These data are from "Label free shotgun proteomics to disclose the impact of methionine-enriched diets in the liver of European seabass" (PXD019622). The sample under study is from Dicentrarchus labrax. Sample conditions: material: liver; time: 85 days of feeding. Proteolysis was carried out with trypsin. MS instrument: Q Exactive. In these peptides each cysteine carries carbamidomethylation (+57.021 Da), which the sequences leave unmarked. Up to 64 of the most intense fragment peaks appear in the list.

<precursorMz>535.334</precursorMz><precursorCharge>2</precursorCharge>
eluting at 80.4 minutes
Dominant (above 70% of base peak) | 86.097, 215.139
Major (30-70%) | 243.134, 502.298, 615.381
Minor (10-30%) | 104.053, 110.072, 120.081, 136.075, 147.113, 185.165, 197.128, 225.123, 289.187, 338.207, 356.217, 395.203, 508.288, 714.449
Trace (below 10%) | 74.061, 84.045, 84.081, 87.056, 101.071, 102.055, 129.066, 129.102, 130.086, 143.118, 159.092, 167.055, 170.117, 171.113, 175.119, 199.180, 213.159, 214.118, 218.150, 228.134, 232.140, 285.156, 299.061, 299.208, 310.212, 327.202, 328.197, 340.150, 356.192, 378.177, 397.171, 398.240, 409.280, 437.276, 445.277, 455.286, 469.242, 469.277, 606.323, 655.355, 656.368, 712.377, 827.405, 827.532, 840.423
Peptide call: ELLVIGGVAAK
Confidence in the match: 99%
Alternatives: none in contention
Modifications: none; Molecular formula: C49H88N12O14; Matched intensity: 68%; From protein: ATP-dependent RNA helicase (ddx1, A0A8C4F2C2)
Fragment ions: 84.045 [immonium E-18], 84.081 [immonium K-17], 86.097 [immonium L/I], 102.055 [a1], 129.102 [y1-18], 130.086 [y1-17], 143.118 [int IG-28], 147.113 [y1], 171.113 [int IG], 185.165 [int LV-28], 213.159 [int LV], 214.118 [int GGV], 215.139 [a2], 218.150 [y2], 225.123 [b2-18], 228.134 [int IGG], 243.134 [b2], 285.156 [int GGVA], 289.187 [y3], 327.202 [int VIGG], 338.207 [b3-18], 356.217 [b3], 437.276 [b4-18], 445.277 [y5], 455.286 [b4], 502.298 [y6], 615.381 [y7], 714.449 [y8], 827.532 [y9]